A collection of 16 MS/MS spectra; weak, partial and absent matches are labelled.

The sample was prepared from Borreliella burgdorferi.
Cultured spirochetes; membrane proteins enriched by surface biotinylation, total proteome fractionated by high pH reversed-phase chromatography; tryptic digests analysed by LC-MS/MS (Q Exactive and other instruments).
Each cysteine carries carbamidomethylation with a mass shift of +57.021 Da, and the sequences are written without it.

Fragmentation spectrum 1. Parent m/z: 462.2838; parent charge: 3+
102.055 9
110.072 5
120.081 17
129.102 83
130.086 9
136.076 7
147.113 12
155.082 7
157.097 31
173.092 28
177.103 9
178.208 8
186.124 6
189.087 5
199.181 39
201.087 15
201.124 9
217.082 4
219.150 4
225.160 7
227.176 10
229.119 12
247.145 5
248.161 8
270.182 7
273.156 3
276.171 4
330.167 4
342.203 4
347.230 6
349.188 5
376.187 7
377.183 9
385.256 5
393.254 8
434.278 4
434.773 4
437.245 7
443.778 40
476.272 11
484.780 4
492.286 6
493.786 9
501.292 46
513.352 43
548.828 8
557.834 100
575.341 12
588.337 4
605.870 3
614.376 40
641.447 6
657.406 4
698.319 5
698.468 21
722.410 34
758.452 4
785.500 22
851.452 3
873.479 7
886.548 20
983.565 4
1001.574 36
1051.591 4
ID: (ac)-LIIDTSGKPLRK isolated at M+2
Confidence: 90%
Calculated mass: 1381.8293 Da
Intensity explained: 66%
Measured neutral mass: 1383.830 Da (M+2 peak)
Stretches of unproven order: P9-R11
Ions assigned:
557.83 → y10²⁺
129.10 → y1-H2O
501.29 → y9²⁺
513.35 → y4
614.38 → y11²⁺
443.78 → y8²⁺
199.18 → internal II-CO
1001.57 → y9
785.50 → y7
698.47 → y6
886.55 → y8
147.11 → y1
229.12 → internal ID
227.18 → internal II
201.12 → internal ID-CO
130.09 → y1-NH3
393.25 → y7²⁺
548.83 → y10-H2O²⁺
186.12 → internal GK
641.45 → y5
492.29 → y9-H2O²⁺
189.09 → internal TS
330.17 → internal IDT
342.20 → internal IID
434.77 → y8-H2O²⁺
217.08 → internal DT
983.57 → y9-H2O
273.16 → internal SGK

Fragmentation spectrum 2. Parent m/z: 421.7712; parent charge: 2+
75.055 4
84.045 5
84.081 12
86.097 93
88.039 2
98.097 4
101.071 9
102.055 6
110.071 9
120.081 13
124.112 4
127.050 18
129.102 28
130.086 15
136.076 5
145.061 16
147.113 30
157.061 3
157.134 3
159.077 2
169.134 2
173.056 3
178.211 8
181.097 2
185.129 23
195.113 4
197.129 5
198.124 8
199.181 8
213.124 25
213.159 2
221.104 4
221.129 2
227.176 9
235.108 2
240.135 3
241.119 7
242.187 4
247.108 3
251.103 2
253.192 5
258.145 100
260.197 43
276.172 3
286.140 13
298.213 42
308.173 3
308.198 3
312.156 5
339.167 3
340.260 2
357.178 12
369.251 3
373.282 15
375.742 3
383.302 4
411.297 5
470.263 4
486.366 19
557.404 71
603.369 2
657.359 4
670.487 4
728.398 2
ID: (ac)-EIAIIIK isolated at M+1
Confidence: 90%
Calculated mass: 840.5321 Da
Intensity explained: 51%
Measured neutral mass: 841.528 Da (M+1 peak)
Stretches of unproven order: none
Ions assigned:
86.10 → immonium L/I
557.40 → y5
260.20 → y2
298.21 → internal IAI
147.11 → y1
129.10 → y1-H2O
486.37 → y4
130.09 → y1-NH3
373.28 → y3
84.08 → immonium K-NH3
102.06 → immonium E
411.30 → internal IAII
84.05 → immonium E-H2O
670.49 → y6
242.19 → y2-H2O
340.26 → internal III

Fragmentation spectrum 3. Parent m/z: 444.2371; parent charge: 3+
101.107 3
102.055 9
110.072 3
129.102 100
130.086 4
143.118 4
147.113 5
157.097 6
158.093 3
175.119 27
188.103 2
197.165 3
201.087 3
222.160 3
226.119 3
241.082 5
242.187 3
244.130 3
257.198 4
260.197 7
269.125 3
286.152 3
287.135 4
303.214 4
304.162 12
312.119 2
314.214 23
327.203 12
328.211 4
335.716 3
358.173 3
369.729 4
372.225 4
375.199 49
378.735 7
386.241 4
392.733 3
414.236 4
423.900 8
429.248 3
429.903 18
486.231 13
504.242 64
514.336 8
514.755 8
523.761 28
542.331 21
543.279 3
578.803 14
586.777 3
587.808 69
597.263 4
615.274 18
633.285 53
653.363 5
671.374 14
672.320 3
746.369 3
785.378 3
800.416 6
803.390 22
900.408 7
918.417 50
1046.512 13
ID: (ac)-IKKDGLEEAER isolated at M+1
Confidence: 99%
Calculated mass: 1328.6936 Da
Intensity explained: 62%
Measured neutral mass: 1329.689 Da (M+1 peak)
Stretches of unproven order: none
Ions assigned:
587.81 → y10²⁺
504.24 → y4
633.29 → y5
918.42 → y8
375.20 → y3
523.76 → y9²⁺
175.12 → y1
803.39 → y7
615.27 → y5-H2O
578.80 → y10-H2O²⁺
486.23 → y4-H2O
1046.51 → y9
304.16 → y2
102.06 → immonium E
514.76 → y9-H2O²⁺
900.41 → y8-H2O
414.24 → internal KDGL
257.20 → internal KK
372.23 → internal KKD
287.14 → y2-NH3
201.09 → internal EA
785.38 → y7-H2O
286.15 → y2-H2O
244.13 → internal KD
101.11 → immonium K
158.09 → y1-NH3
746.37 → y6
358.17 → y3-NH3
429.25 → internal KKDG
188.10 → y3²⁺

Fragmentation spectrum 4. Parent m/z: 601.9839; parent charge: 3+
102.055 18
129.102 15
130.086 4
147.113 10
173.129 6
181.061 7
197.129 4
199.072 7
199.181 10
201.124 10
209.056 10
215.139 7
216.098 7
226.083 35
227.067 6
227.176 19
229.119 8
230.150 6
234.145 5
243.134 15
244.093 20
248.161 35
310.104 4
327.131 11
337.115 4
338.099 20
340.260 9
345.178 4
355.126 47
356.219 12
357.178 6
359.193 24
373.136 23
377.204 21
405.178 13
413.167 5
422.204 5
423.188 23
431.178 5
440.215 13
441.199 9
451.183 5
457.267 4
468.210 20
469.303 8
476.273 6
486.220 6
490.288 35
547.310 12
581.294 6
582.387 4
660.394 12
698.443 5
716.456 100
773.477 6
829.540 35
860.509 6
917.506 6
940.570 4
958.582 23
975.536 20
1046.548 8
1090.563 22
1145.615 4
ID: no confident match
Measured neutral mass: 1802.930 Da

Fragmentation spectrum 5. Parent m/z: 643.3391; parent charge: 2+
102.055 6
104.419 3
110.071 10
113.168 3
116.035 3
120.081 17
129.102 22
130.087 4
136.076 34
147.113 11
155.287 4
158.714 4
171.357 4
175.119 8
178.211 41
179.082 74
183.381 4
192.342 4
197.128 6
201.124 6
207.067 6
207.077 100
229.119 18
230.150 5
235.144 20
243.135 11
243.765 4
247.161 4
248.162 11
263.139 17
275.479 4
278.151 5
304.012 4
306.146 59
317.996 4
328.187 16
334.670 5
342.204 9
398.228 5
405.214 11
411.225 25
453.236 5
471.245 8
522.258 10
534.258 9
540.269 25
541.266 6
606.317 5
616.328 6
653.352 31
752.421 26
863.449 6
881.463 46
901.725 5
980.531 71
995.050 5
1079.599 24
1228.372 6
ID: (ac)-YVVEVLEYTK isolated at M+1
Confidence: 99%
Calculated mass: 1283.6649 Da
Intensity explained: 44%
Measured neutral mass: 1284.664 Da (M+1 peak)
Stretches of unproven order: none
Ions assigned:
980.53 → y8
881.46 → y7
136.08 → immonium Y
653.35 → y5
752.42 → y6
411.23 → y3
540.27 → y4
1079.60 → y9
129.10 → y1-H2O
328.19 → internal VVE
248.16 → y2
147.11 → y1
522.26 → y4-H2O
342.20 → internal EVL
471.25 → internal EVLE
863.45 → y7-H2O
102.06 → immonium E
541.27 → y4 iso1
230.15 → y2-H2O
130.09 → y1-NH3

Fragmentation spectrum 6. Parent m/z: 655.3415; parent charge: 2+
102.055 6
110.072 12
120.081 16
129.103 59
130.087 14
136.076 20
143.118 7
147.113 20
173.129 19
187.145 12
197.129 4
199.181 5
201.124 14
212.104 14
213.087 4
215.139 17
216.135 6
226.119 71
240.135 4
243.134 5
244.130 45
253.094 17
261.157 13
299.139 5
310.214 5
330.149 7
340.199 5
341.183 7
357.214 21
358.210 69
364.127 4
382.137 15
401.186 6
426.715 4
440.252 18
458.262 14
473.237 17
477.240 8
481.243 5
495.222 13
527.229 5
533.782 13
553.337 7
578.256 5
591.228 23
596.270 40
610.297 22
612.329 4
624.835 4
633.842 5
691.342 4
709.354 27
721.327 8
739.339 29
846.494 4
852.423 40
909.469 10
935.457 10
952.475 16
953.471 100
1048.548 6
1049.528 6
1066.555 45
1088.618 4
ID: (ac)-SILTLEHDPNK isolated at M+1
Confidence: 90%
Calculated mass: 1307.6721 Da
Intensity explained: 61%
Measured neutral mass: 1308.668 Da (M+1 peak)
Stretches of unproven order: S1-I2
Ions assigned:
953.47 → y8
358.21 → y3
129.10 → y1-H2O
244.13 → y2-NH3
1066.56 → y9
852.42 → y7
739.34 → y6
610.30 → y5
147.11 → y1
253.09 → internal HD
215.14 → a2
473.24 → y4
382.14 → internal EHD
212.10 → internal PN
130.09 → y1-NH3
495.22 → internal LEHD
261.16 → y2
533.78 → y9²⁺
110.07 → immonium H
935.46 → y8-H2O
721.33 → y6-H2O
477.24 → y8²⁺
341.18 → y3-NH3
102.06 → a1
1049.53 → y9-NH3
243.13 → b2
481.24 → internal TLEH
340.20 → y3-H2O
426.72 → y7²⁺
213.09 → internal DP
364.13 → internal EHD-H2O

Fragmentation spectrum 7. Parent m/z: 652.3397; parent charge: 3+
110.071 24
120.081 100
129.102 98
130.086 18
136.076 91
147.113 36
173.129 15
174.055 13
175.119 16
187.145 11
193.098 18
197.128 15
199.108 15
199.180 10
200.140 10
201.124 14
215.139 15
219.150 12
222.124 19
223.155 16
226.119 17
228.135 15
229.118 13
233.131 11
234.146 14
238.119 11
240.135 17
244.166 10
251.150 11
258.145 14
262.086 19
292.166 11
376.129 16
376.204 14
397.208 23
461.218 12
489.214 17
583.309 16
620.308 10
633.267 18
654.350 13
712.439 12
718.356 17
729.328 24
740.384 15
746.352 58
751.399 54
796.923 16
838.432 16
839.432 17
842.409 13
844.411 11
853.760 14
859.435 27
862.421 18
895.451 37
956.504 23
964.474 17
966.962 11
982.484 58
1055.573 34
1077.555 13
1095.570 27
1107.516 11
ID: NM(ox)NISGIILSGSPASVYSK isolated at M+1
Confidence: 99%
Calculated mass: 1952.9877 Da
Intensity explained: 63%
Measured neutral mass: 1953.997 Da (M+1 peak)
Stretches of unproven order: N1-M2, S5-G6, S15-V16
Ions assigned:
129.10 → y1-H2O
136.08 → immonium Y
982.48 → y10
746.35 → b7
751.40 → y7
895.45 → y9
147.11 → y1
1095.57 → y11
859.44 → b8
729.33 → b7-NH3
397.21 → y3
262.09 → b2
130.09 → y1-NH3
633.27 → b6
489.21 → b4
240.14 → internal ISG-H2O
964.47 → y10-H2O
718.36 → a7
839.43 → y8 iso1
583.31 → y5
376.13 → b3
838.43 → y8
173.13 → internal IS-CO
228.14 → internal NI
199.11 → y3²⁺
201.12 → internal IS
258.15 → internal ISG
234.15 → y2
376.20 → y7²⁺
842.41 → b8-NH3
654.35 → y6
1077.56 → y11-H2O
461.22 → a4
200.14 → internal NI-CO

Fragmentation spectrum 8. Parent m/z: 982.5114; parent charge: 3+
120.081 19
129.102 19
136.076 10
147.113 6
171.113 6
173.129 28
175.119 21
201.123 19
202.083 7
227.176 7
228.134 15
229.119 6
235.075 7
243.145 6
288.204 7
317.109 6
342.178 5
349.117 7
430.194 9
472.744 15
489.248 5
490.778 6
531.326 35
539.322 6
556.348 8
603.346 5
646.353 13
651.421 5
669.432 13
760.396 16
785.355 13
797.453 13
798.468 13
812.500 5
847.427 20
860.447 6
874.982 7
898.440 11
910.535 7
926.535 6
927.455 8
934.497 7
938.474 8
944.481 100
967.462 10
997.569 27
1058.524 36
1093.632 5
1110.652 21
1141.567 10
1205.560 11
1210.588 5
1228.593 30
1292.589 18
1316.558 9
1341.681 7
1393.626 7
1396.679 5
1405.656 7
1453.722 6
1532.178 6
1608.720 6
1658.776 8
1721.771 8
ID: SILNKIEQAILNSDLSM(ox)NPSNDGSVIR isolated at M+1
Confidence: 90%
Calculated mass: 2943.4972 Da
Intensity explained: 73%
Measured neutral mass: 2944.512 Da (M+1 peak)
Stretches of unproven order: S1-I2, L3-K5, N12-L15, G23-V25
Ions assigned:
944.48 → y9
1058.52 → y10
531.33 → y5
1228.59 → y12-CH4SO
173.13 → a2
997.57 → b9
1110.65 → b10
175.12 → y1
847.43 → y8
201.12 → b2
1292.59 → y12
760.40 → y7
472.74 → y9²⁺
228.13 → internal LN
669.43 → b6
798.47 → b7
646.35 → y6
1205.56 → y11
1141.57 → b21-NH3²⁺
430.19 → internal LNSD
927.46 → y9-NH3
556.35 → b5
1721.77 → y16
202.08 → internal NS
1341.68 → y13-CH4SO
235.08 → internal SM(ox)
349.12 → internal SM(ox)N
227.18 → internal IL
288.20 → y2
317.11 → internal NSD
539.32 → b5-NH3
926.54 → b8
229.12 → internal DL
490.78 → b9-NH3²⁺
243.15 → internal NK
651.42 → b6-H2O
1093.63 → b10-NH3

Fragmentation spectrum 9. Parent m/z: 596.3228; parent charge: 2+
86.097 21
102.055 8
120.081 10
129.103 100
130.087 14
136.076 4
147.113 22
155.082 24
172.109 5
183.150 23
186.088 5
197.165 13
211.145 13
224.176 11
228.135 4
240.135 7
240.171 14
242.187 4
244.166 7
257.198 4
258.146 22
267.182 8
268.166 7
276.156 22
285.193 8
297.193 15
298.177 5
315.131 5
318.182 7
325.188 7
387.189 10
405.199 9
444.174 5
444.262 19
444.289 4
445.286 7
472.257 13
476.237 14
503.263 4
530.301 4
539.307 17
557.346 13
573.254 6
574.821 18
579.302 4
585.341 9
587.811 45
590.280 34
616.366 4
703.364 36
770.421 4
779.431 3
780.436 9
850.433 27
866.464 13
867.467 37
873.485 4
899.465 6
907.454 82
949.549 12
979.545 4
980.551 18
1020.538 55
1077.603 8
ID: unassigned
Measured neutral mass: 1190.631 Da

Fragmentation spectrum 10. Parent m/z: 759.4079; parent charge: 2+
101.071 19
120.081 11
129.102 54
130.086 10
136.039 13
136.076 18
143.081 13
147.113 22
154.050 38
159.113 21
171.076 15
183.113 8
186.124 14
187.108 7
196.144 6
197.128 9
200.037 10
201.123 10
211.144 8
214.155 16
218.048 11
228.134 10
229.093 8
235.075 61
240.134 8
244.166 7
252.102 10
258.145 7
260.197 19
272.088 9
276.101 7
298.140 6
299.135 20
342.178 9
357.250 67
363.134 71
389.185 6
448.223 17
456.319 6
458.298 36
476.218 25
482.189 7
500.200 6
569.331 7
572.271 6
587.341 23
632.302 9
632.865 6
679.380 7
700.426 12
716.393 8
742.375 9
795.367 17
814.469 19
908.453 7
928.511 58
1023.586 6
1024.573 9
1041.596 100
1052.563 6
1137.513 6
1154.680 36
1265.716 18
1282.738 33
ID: SM(ox)QILNNIETPLK isolated at M+1
Confidence: 99%
Calculated mass: 1515.7967 Da
Intensity explained: 71%
Measured neutral mass: 1516.801 Da (M+1 peak)
Stretches of unproven order: S1-M2
Ions assigned:
1041.60 → y9
363.13 → b3
357.25 → y3
235.08 → b2
928.51 → y8
129.10 → y1-H2O
458.30 → y4
1154.68 → y10
1282.74 → y11
476.22 → b4
587.34 → y5
147.11 → y1
299.14 → b3-CH4SO
814.47 → y7
260.20 → y2
101.07 → immonium Q
1265.72 → y11-NH3
448.22 → a4
171.08 → b2-CH4SO
700.43 → y6
228.13 → internal LN
130.09 → y1-NH3
342.18 → internal LNN
1024.57 → y9-NH3
229.09 → internal NN
211.14 → internal PL
569.33 → y5-H2O
276.10 → internal M(ox)Q
389.19 → internal M(ox)QI
632.87 → y11-H2O²⁺
572.27 → b5-NH3
1023.59 → y9-H2O

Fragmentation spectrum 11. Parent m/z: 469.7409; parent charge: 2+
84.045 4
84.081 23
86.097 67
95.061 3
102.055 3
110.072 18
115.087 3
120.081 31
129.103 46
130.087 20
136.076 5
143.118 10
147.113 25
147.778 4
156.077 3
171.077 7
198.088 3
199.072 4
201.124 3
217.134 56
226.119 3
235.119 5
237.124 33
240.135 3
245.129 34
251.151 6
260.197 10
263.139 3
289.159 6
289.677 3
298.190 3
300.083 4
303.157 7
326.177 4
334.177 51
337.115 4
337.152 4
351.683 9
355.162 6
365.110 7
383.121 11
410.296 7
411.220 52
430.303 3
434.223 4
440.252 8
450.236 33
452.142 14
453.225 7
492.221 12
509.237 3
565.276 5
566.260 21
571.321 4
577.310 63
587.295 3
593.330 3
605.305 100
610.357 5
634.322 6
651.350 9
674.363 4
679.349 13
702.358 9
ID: no confident match
Measured neutral mass: 937.467 Da

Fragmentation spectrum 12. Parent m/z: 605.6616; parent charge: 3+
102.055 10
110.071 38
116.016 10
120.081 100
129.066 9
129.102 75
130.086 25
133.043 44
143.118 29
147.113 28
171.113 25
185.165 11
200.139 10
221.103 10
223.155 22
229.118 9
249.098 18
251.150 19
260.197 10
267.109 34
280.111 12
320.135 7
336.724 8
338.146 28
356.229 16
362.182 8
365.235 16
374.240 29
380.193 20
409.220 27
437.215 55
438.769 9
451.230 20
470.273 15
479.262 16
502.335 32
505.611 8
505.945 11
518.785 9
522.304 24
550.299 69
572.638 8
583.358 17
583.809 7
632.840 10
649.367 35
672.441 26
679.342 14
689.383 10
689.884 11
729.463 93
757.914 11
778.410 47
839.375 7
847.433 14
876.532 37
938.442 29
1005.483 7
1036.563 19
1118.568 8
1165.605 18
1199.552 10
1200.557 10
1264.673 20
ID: VAEHIVECFGGIKNIK isolated at M+1
Confidence: 99%
Calculated mass: 1812.9556 Da
Intensity explained: 89%
Measured neutral mass: 1813.963 Da (M+1 peak)
Stretches of unproven order: V1-A2
Ions assigned:
120.08 → immonium F
729.46 → y7
129.10 → y1-H2O
550.30 → b5
437.22 → b4
778.41 → b7
133.04 → immonium C(cam)
110.07 → immonium H
876.53 → y8
649.37 → b6
267.11 → internal EH
502.34 → y4
143.12 → a2
374.24 → y3
938.44 → b8
147.11 → y1
338.15 → internal AEH
409.22 → a4
672.44 → y6
130.09 → y1-NH3
171.11 → b2
522.30 → a5
223.16 → internal HI-CO
1264.67 → y11
451.23 → internal AEHI
380.19 → internal EHI
1036.56 → y9
251.15 → internal HI
1165.61 → y10
249.10 → internal EH-H2O
479.26 → internal EHIV
356.23 → y3-H2O
365.24 → y7²⁺
689.88 → y12²⁺ iso1
505.95 → y13³⁺ iso1
757.91 → y13²⁺
1200.56 → b11 iso1
1199.55 → b11
689.38 → y12²⁺
102.06 → immonium E
632.84 → y11²⁺
260.20 → y2
229.12 → internal VE
518.79 → y9²⁺
438.77 → y8²⁺
505.61 → y13³⁺
336.72 → y6²⁺
362.18 → internal EHI-H2O
320.14 → internal AEH-H2O

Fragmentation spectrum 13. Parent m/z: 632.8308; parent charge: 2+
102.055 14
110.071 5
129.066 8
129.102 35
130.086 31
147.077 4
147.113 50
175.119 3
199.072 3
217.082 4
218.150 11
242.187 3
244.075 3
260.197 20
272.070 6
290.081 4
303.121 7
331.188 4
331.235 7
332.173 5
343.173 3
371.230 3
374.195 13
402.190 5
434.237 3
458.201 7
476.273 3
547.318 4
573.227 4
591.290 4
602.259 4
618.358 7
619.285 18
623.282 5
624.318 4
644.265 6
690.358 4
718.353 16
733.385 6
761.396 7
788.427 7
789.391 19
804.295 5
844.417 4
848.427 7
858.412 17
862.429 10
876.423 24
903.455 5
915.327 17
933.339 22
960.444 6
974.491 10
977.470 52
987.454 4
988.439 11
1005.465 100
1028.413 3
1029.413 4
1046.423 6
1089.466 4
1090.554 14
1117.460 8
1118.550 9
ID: no reliable match
Measured neutral mass: 1263.647 Da

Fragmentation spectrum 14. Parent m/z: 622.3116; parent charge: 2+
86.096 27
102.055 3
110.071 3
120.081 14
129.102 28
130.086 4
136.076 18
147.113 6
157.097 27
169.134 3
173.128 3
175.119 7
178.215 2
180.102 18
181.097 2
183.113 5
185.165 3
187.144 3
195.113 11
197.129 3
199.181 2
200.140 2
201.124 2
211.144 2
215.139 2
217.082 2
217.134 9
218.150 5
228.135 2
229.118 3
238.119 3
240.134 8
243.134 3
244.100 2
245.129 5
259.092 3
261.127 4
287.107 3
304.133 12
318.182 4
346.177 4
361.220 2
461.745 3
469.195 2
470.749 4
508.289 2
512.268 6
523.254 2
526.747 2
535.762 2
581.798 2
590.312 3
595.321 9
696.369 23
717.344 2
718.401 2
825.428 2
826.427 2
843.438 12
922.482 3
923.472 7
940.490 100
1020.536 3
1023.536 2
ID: (ac)-IM(ox)PFTSFSVR isolated at M+1
Confidence: 99%
Calculated mass: 1241.6114 Da
Intensity explained: 51%
Measured neutral mass: 1242.609 Da (M+1 peak)
Stretches of unproven order: I1-M2, S8-V9
Ions assigned:
940.49 → y8
86.10 → immonium L/I
696.37 → y6
120.08 → immonium F
843.44 → y7
217.13 → internal PF-CO
595.32 → y5
923.47 → y8-NH3
175.12 → y1
245.13 → internal PF
470.75 → y8²⁺
346.18 → internal PFT
461.75 → y8-H2O²⁺
922.48 → y8-H2O
361.22 → y3
1023.54 → y9-CH4SO
508.29 → y4
826.43 → y7-H2O iso1
825.43 → y7-H2O

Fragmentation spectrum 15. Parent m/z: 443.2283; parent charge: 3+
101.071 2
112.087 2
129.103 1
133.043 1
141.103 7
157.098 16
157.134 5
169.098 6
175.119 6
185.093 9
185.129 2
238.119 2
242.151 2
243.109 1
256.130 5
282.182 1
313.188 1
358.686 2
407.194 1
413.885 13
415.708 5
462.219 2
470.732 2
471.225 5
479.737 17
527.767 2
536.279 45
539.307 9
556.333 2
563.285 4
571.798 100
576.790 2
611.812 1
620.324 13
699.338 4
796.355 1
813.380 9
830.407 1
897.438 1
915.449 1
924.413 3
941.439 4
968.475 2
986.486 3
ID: SPALQNCPQRR isolated at M+1
Confidence: 99%
Calculated mass: 1325.6623 Da
Intensity explained: 95%
Measured neutral mass: 1326.663 Da (M+1 peak)
Stretches of unproven order: P8-R10
Ions assigned:
571.80 → y9²⁺
536.28 → y8²⁺
479.74 → y7²⁺
157.10 → a2
620.32 → y10²⁺
413.89 → y10³⁺
185.09 → b2
539.31 → y4-NH3
813.38 → y6-NH3
141.10 → internal PA-CO
169.10 → internal PA
175.12 → y1
471.23 → y7-NH3²⁺
415.71 → y6²⁺
256.13 → b3
157.13 → internal AL-CO
563.29 → y9-NH3²⁺
699.34 → y5-NH3
941.44 → y7-NH3
527.77 → y8-NH3²⁺
238.12 → b3-H2O
101.07 → immonium Q
576.79 → b10²⁺
112.09 → immonium R-NH3
242.15 → internal LQ
556.33 → y4
185.13 → internal AL
358.69 → y5²⁺
611.81 → y10-NH3²⁺
133.04 → immonium C(cam)
243.11 → internal QN
407.19 → y6-NH3²⁺
830.41 → y6
282.18 → internal PAL
313.19 → internal ALQ

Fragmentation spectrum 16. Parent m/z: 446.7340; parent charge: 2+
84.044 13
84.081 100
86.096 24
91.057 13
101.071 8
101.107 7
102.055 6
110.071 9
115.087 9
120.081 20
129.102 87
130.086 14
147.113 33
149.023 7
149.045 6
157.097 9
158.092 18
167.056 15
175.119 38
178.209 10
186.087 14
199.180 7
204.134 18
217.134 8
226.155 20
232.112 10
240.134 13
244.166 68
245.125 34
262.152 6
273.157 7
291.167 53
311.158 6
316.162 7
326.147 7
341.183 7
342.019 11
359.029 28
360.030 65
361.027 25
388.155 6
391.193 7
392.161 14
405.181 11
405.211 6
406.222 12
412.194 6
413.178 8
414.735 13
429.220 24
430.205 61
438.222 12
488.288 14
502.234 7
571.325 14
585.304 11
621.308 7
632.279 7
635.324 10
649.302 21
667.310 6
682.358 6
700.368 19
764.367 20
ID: KEM(ox)PFPK
Confidence: 99%
Calculated mass: 891.4524 Da
Precursor error: +1.1 ppm
Intensity explained: 49%
Measured neutral mass: 891.453 Da
Stretches of unproven order: none
Ions assigned:
84.08 → immonium K-NH3
129.10 → y1-H2O
244.17 → y2
147.11 → y1
649.30 → b5
764.37 → y6
120.08 → immonium F
226.16 → y2-H2O
700.37 → y6-CH4SO
488.29 → y4
392.16 → internal M(ox)PF
571.33 → y5-CH4SO
130.09 → y1-NH3
414.74 → parent-CH4SO²⁺
240.13 → b2-H2O
84.04 → immonium E-H2O
438.22 → parent-NH3²⁺
585.30 → b5-CH4SO
405.18 → b3
635.32 → y5
341.18 → b3-CH4SO
101.11 → a1
621.31 → a5
632.28 → b5-NH3
502.23 → b4
102.06 → immonium E
388.16 → b3-NH3
682.36 → b6-CH4SO